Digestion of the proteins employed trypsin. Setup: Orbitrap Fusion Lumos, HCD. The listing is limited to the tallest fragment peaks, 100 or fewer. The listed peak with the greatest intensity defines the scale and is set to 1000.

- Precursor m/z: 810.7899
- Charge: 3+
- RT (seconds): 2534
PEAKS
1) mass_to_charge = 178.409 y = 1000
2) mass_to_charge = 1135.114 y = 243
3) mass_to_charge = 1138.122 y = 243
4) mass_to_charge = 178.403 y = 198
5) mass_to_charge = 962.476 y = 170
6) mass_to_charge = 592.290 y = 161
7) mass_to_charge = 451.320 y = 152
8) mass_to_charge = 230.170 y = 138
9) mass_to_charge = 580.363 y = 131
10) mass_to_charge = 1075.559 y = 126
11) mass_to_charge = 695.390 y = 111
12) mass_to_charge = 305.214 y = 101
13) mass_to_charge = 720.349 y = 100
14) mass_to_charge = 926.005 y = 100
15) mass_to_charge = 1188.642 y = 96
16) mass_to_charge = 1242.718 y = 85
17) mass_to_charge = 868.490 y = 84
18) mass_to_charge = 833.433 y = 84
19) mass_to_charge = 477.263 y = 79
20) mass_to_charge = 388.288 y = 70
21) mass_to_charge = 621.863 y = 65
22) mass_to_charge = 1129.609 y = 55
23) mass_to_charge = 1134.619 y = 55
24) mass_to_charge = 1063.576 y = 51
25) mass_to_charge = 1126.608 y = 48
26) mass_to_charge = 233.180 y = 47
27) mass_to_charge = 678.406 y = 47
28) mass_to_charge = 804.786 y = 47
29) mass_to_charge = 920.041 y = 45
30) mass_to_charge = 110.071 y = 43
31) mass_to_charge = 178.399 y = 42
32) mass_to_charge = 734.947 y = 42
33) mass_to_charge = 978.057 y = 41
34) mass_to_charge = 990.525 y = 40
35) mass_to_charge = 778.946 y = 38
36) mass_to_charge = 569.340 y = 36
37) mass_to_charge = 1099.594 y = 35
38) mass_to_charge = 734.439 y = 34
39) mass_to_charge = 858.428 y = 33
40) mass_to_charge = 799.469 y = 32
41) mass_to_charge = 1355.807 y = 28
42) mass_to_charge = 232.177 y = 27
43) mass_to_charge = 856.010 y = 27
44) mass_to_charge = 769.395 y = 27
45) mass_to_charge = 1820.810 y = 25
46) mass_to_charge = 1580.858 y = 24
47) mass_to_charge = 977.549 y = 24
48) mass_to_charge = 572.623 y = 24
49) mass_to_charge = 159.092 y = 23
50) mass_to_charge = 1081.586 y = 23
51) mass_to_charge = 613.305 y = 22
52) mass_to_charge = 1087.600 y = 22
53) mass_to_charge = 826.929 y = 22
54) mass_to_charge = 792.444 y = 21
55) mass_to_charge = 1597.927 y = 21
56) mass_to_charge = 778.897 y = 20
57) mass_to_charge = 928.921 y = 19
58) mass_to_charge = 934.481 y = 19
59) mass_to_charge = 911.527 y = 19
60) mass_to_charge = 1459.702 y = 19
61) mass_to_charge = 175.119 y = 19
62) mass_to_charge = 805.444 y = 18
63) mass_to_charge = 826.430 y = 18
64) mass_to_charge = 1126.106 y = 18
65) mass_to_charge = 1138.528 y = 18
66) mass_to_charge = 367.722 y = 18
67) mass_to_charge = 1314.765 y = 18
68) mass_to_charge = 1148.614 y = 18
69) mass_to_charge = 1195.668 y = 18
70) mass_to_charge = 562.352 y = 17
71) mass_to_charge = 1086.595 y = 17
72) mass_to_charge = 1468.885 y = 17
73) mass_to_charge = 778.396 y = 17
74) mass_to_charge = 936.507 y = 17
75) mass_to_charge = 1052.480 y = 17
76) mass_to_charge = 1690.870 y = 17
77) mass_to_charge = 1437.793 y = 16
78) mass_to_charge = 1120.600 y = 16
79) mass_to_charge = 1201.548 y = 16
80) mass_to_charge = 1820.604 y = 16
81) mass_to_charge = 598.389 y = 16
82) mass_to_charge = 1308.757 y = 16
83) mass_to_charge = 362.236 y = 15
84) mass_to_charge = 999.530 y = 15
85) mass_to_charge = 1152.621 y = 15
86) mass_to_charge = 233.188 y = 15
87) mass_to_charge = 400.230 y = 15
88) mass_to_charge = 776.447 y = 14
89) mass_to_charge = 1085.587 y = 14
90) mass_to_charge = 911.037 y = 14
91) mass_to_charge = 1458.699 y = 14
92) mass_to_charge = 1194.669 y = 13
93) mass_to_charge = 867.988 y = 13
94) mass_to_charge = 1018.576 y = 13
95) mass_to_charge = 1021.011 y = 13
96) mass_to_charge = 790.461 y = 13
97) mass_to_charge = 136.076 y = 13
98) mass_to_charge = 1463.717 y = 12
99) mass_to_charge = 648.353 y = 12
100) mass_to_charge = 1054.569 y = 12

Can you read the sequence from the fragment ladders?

The precursor ion at m/z 810.7899 carries charge 3+, so its neutral mass is 2429.348 Da.

y series | from C-terminus | start H2O + H+ (19.018):
y1 451.320: +432.302 = K(+304.21)
y2 580.363: +129.043 = E
y3 695.390: +115.027 = D
y5 1242.718: +547.328 = a gap, perhaps D + K(+304.21)
y6 1355.807: +113.089 = L/I
y7 1468.885: +113.078 = L/I
y8 1597.927: +129.042 = E
MH+ exceeds the last y ion by 832.43, corresponding to an unresolved gap

Reading the b ions from the N-terminus, with a proton (1.007) as the start:
b1 362.236: +361.229 = G with the terminal +304.21
b2 477.263: +115.027 = D
b3 592.290: +115.027 = D
b4 720.349: +128.059 = Q
b5 833.433: +113.084 = L/I
b6 962.476: +129.043 = E
b7 1075.559: +113.083 = L/I
b8 1188.642: +113.083 = L/I

Result: [TMTpro]-GDDQLELL[547.328 Da]DEK[TMTpro], incomplete where a mass is shown. Each L may be isoleucine.

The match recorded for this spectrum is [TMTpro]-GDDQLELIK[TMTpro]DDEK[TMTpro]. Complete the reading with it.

- K[TMTpro]D: calculated 547.329, observed 547.328
Its calculated mass is 2429.347 Da, and the precursor gives 2429.348.

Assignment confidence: almost certain
Marked peaks: {"451.320": "y1", "580.363": "y2", "695.390": "y3", "1242.718": "y5", "621.863": "y5²⁺", "1355.807": "y6", "678.406": "y6²⁺", "1468.885": "y7", "734.947": "y7²⁺", "1597.927": "y8", "799.469": "y8²⁺", "856.010": "y9²⁺", "920.041": "y10²⁺", "977.549": "y11²⁺", "362.236": "b1", "477.263": "b2", "592.290": "b3", "720.349": "b4", "833.433": "b5", "962.476": "b6", "1075.559": "b7", "1188.642": "b8", "868.490": "b10²⁺", "926.005": "b11²⁺", "990.525": "b12²⁺", "562.352": "y2-H2O", "790.461": "y8-H2O²⁺", "911.037": "y10-H2O²⁺", "911.527": "y10-NH3²⁺", "805.444": "a5", "934.481": "a6", "804.786": "precursor-H2O³⁺", "776.447": "int IK[TMTpro]DD", "305.214": "cleaved tag", "978.057": "y11²⁺ M+1"}